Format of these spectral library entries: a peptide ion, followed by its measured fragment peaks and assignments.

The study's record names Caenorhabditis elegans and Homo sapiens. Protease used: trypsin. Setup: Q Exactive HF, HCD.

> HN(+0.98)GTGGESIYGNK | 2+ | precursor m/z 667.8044
101.071 72
101.108 56 K immonium
102.056 93 E immonium
110.072 999 H immonium
110.080 55
115.088 58
116.082 83
120.082 143
127.087 62
128.071 68
129.103 805 y(1)-H2O
130.087 216 y(1)-NH3
133.062 36
136.076 273 Y immonium
138.066 71
141.066 45
145.097 36
147.113 576 y(1)
155.082 56
156.077 203
158.093 49
159.077 56
159.100 58
167.056 106
169.097 39
171.075 45
173.092 58
175.120 306
187.108 88
195.076 45
201.123 94
204.135 38
211.107 47
213.087 88
226.120 116
226.156 86
228.135 46
235.080 36 b(2)-H2O
239.096 43
240.135 62
242.097 68
244.094 61 int(GGE)
244.129 98 y(2)-NH3
244.166 132
245.077 86
246.157 107
253.093 228 b(2)
258.144 106
260.198 70
261.157 148 y(2)
265.121 49
265.156 42
276.157 134
277.156 42
283.141 79
293.150 79
302.717 79
310.110 42 b(3)
314.136 42
317.184 40
318.177 203 y(3)
323.170 39
346.140 46
359.028 241
360.027 53
371.111 36
375.224 73
399.222 35
408.146 44
481.242 247 y(4)
584.281 42
594.320 42 y(5)
626.835 66
635.348 178
636.248 59 b(7)-H2O
649.275 198
650.291 76
654.253 51 b(7)
658.811 123
723.269 94 b(8)-H2O
741.283 75 b(8)
808.352 59
826.367 90 a(9)
836.354 63 b(9)-H2O
854.366 107 b(9)
911.480 45
924.433 47 y(9)
1017.433 58 b(10)
1082.506 170 y(11)
1141.586 82
1197.539 152 y(12)
Confidence: 99%

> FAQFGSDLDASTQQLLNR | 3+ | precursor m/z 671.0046
147.113 248
157.097 85
158.093 89 y(1)-NH3
159.077 104
171.076 77
171.113 104
173.129 159
175.119 566 y(1)
177.102 85
185.092 132
185.128 93
185.165 320
187.072 117
187.108 119
191.118 344 a(2)
197.128 92
199.108 90
199.180 89
200.104 97
200.139 135
201.124 325
204.135 203
205.097 90
212.104 87
213.087 100
213.124 76
213.160 187
214.118 155
215.139 184
217.134 148
219.113 297 b(2)
221.129 999
228.135 156
229.118 358
230.113 149
234.145 74
240.098 100
242.076 133 int(GSD-H2O)
243.133 129
245.129 90
249.123 423
257.125 74
258.146 88
259.107 90
260.088 101 int(GSD)
272.135 181 y(2)-NH3
272.171 93
289.162 511 y(2)
300.120 231
341.219 86 int(LLN)
342.203 166
344.147 81 int(DLD)
345.214 374
347.172 523 b(3)
348.169 101
377.224 118
385.220 78 y(3)-NH3
402.246 669 y(3)
407.152 116
428.179 200
436.769 258
463.215 173
488.196 101
494.240 85 b(4)
515.331 612 y(4)
518.190 99
541.265 97
551.261 77 b(5)
576.303 161
625.377 72
626.367 150 y(5)-NH3
635.260 131
643.390 694 y(5)
654.875 118
662.887 212
679.837 123
682.339 99
689.385 92
753.316 145 b(7)
754.439 193
755.422 73
770.375 72
771.449 493 y(6)
788.458 145
829.409 122
832.954 79
872.496 389 y(7)
878.453 104
900.439 126
923.513 231
942.495 95 y(8)-NH3
959.527 365 y(8)
970.566 74
981.437 125 b(9)
1001.486 89
1024.582 97
1030.571 156 y(9)
1109.565 79
1145.597 129 y(10)
1294.677 122
Confidence: 99%